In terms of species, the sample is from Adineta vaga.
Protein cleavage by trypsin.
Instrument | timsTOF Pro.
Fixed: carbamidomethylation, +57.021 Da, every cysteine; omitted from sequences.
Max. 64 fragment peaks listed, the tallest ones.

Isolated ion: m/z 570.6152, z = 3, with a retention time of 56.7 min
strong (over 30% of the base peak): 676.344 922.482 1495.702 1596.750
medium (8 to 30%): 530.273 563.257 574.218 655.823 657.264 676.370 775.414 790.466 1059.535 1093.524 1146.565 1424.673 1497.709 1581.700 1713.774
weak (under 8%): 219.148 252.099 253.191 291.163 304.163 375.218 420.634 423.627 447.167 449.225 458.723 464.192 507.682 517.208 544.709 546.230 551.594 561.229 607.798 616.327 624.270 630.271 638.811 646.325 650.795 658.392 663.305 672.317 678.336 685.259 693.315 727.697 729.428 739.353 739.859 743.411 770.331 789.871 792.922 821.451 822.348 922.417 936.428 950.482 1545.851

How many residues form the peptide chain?
It contains 14 residues.

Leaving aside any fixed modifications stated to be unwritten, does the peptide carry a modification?
No, nothing to report.

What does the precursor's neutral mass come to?
In daltons, 1708.824, from (m/z − 1.00728) × 3.

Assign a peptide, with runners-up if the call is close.
1. ITADYSHFVLVCER - 99%

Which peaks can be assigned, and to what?
y13 (1596.750), y12 (1495.702), y7 (922.482), y5 (676.344), y11 (1424.673), y6 (775.414), y4 (563.257), y8 (1059.535), y9 (1146.565), y8²⁺ (530.273), y3 (464.192), y4-NH3 (546.230), y13-H2O²⁺ (789.871), y2 (304.163), y3-NH3 (447.167), y12-H2O²⁺ (739.353)

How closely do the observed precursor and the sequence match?
Calc. m/z 570.6154, error -0.3 ppm.

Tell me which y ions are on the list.
y2, y3, y4, y5, y6, y7, y8, y9, y11, y12 and y13.